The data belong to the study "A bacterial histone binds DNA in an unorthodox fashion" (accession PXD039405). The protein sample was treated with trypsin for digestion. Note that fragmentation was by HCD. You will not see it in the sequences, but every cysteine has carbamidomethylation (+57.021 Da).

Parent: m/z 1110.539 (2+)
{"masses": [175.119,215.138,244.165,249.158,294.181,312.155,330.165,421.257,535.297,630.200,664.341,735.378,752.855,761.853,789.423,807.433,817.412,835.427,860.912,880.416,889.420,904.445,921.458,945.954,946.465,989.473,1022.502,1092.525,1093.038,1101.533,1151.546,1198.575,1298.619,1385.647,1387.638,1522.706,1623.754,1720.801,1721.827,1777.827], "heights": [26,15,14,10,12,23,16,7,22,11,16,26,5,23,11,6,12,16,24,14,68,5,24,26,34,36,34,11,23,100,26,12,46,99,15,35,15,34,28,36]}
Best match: ELSLGPTHSFETWAENFVR (99%)
Modified residues: none | Formula: C101H146N26O31 | Monoisotopic mass: 2219.0647 Da | Share of listed intensity explained: 83% | Stretches of unproven order: E1-L2, F17-V18
Fragment assignments:
  175.12 y1
  215.14 a2
  312.16 b3-18
  330.17 b3
  421.26 y3
  535.30 y4
  664.34 y5
  735.38 y6
  752.86 y12-18^2+
  761.85 y12^2+
  807.43 a8
  817.41 b8-18
  835.43 b8
  860.91 y14^2+
  880.42 y15-18^2+
  889.42 y15^2+
  904.45 b9-18
  921.46 y7
  945.95 y16^2+
  989.47 y17^2+
  1022.50 y8
  1101.53 precursor-18^2+
  1151.55 y9
  1198.58 b11
  1298.62 y10
  1385.65 y11
  1522.71 y12
  1623.75 y13
  1720.80 y14
  1777.83 y15